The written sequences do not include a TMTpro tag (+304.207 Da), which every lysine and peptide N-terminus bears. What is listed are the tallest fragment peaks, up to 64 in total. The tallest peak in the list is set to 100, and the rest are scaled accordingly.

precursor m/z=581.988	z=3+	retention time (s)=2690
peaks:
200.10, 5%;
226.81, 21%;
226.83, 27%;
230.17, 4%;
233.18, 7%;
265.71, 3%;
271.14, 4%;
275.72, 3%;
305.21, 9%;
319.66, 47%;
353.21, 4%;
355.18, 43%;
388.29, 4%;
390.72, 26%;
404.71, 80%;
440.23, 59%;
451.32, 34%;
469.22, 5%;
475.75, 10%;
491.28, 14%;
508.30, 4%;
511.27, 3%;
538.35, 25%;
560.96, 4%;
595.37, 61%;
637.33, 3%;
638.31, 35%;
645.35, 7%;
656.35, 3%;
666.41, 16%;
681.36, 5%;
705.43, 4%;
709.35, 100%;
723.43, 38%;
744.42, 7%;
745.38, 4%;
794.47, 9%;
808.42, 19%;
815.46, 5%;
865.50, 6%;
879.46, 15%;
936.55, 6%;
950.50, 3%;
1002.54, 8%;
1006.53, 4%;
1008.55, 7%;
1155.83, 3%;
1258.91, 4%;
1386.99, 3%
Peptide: ADM[Oxidation]AVAAAGAGSK
How sure: 99%
Modified residues: oxidation on M3
Theoretical neutral mass: 1742.9482 Da
Share of listed intensity explained: 52%
Bond coverage: 11 of 12
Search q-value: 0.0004
Source protein: Polyhydroxyalkanoic acid system protein (Bd3312, Q6MI58)
Residues: 58-70
Taxon: Bdellovibrio bacteriovorus
Interpreted peaks:
ion	m/z
y1 +K	451.32
y2 +S	538.35
y3 +G	595.37
y4 +A	666.41
y5 +G	723.43
y6 +A	794.47
y7 +A	865.50
y8 +A	936.55
b2 +AD	491.28
b3 +M[Oxidation]	638.31
b4 +A	709.35
b5 +V	808.42
b6 +A	879.46
b7 +A	950.50
y5-H2O	705.43
y5-H2O++	353.21
b4-CH4SO	645.35
b5-CH4SO	744.42
a4	681.36
int(AAG)	200.10
int(AAAG)	271.14
whole tag	305.21

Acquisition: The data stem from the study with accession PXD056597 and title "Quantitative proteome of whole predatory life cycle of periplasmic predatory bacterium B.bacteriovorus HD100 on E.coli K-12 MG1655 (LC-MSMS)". Sample source (organism): Bdellovibrio bacteriovorus HD100. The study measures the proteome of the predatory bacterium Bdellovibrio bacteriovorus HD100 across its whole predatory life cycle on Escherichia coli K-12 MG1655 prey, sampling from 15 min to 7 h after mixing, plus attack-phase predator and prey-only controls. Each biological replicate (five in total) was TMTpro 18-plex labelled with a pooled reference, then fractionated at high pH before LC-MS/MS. Experimental condition: strain: HD100 and K-12 MG1655; material: cell pellet; genotype: wild type; medium: Ca/HEPES buffer. Protease for the digest: trypsin. Data acquired on Orbitrap Fusion Lumos.